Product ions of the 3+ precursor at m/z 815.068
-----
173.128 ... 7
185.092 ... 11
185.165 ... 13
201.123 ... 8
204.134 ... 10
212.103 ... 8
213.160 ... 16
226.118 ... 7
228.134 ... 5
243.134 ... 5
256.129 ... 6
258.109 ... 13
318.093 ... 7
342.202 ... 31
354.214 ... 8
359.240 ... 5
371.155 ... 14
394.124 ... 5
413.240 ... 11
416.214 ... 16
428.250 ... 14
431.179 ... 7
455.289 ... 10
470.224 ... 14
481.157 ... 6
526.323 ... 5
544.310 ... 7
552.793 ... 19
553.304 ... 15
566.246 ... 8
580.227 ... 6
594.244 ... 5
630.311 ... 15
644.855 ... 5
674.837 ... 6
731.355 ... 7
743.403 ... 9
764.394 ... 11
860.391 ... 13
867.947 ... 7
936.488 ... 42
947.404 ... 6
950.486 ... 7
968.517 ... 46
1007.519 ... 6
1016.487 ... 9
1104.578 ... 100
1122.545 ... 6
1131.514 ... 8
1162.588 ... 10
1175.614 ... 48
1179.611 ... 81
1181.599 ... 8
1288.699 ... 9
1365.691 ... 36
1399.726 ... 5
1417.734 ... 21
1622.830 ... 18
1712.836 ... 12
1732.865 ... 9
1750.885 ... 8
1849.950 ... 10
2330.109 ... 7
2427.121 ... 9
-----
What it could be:
1) LSDDYVQGSIWPNPQAQKPDGK, 0.99
Elemental formula: C108H163N29O36 | Monoisotopic mass: 2442.1816 Da | Backbone bonds with an ion: 13 of 21 | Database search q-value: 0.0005 | Source protein: Beta-hexosaminidase (NEMVEDRAFT_v1g237718, A7RET7) | Species: Nematostella vectensis | Order taken from the database: G8-I10, P12-N13, P14-Q15, A16-Q17, P19-D20, G21-K22
Identified fragments:
173.128,a2
201.123,b2
204.134,y2
318.093,internal SDD
354.214,internal QKP
394.124,internal DDY
416.214,y4
431.179,b4
481.157,internal SDDY
544.310,y5
566.246,a5
594.244,b5
674.837,y12-NH3 2+
743.403,y7
947.404,b9-H2O
968.517,y9
1162.588,y11-NH3
1179.611,y11
1365.691,y12
1622.830,y15
1732.865,y16-H2O
1750.885,y16
1849.950,y17
2330.109,y21

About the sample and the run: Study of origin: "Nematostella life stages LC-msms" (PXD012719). The specimen is from Nematostella vectensis. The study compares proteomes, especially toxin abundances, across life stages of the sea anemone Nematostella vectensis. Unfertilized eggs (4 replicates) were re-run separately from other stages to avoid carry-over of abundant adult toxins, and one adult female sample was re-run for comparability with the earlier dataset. The proteins had been digested by trypsin. The peptides were measured on Q Exactive. The peak lists were processed by MaxQuant, which moves fragments of known charge to their 1+ m/z.